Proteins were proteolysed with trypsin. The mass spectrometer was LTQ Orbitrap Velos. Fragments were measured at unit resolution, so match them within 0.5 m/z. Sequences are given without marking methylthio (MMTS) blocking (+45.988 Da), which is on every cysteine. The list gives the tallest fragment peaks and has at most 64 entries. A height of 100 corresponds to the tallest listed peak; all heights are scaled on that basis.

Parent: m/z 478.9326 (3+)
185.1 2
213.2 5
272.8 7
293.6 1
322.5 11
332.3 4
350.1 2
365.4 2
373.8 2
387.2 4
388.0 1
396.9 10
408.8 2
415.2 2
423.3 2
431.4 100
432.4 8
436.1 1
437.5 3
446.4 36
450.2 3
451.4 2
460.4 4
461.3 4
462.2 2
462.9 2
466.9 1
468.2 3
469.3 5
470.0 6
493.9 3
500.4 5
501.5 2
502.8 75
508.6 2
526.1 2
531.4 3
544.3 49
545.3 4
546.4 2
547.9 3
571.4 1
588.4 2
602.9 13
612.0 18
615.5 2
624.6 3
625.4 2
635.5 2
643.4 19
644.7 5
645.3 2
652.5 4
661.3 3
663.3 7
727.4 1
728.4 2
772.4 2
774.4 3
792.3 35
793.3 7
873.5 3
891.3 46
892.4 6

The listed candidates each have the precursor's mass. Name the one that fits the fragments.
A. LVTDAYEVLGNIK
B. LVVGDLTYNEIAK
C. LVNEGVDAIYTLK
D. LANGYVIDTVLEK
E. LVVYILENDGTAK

Pick A, LVTDAYEVLGNIK. Matches among the b and y ions: 16 for A, 4 for B, 5 for C, 4 for D and 4 for E.

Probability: 99%
Assignments: b2 213.2; y6(2+) 322.5; b6(2+) 332.3; b7(2+) 396.9; y4 431.4; y4 isotope 432.4; b8(2+) 446.4; y8(2+) 468.2; b5 500.4; b5 isotope 501.5; b9(2+) 502.8; b10(2+) 531.4; y5 544.3; y5 isotope 545.3; b11(2+) 588.4; y11-H2O(2+) 602.9; y11(2+) 612.0; y6 643.4; y12(2+) 661.3; b6 663.3; y7 772.4; b7-H2O 774.4; b7 792.3; b7 isotope 793.3; b8-H2O 873.5; b8 891.3; b8 isotope 892.4